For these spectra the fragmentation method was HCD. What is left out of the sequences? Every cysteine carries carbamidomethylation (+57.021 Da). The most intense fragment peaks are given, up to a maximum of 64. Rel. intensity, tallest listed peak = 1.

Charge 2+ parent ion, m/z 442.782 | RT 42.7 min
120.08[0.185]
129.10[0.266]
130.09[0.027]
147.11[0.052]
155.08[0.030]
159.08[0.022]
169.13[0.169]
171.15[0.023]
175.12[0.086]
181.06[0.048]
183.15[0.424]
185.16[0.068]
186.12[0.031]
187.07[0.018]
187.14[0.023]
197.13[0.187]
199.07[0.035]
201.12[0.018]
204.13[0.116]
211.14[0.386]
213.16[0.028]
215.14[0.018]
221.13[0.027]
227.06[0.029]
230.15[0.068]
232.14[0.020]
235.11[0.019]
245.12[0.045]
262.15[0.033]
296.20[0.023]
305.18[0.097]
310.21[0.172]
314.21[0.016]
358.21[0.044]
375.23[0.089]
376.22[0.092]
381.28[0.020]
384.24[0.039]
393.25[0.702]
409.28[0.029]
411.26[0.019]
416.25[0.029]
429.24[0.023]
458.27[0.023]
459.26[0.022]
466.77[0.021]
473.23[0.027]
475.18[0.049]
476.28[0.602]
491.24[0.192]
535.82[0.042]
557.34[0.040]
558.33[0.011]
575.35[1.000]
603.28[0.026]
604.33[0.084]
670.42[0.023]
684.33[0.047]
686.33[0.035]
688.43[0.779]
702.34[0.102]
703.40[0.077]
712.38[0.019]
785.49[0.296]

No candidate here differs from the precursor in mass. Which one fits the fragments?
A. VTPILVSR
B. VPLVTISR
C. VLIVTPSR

(B)
Ion types: b and y; matched: 6 for A, 11 for B and 5 for C.

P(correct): 0.99
Identified fragments: 169.13 is a2, 175.12 is y1, 183.15 is int(PL-CO), 185.16 is int(LV-CO), 187.14 is int(TI-CO), 197.13 is b2, 201.12 is int(VT), 211.14 is int(PL), 213.16 is int(LV), 215.14 is int(TI), 245.12 is y2-NH3, 262.15 is y2, 296.20 is int(LVT-H2O), 310.21 is b3, 314.21 is int(LVT), 358.21 is y3-NH3, 375.23 is y3, 381.28 is a4, 384.24 is y7-H2O++, 393.25 is y7++, 409.28 is b4, 411.26 is int(PLVT), 458.27 is y4-H2O, 459.26 is y4-NH3, 476.28 is y4, 557.34 is y5-H2O, 575.35 is y5, 670.42 is y6-H2O, 688.43 is y6, 785.49 is y7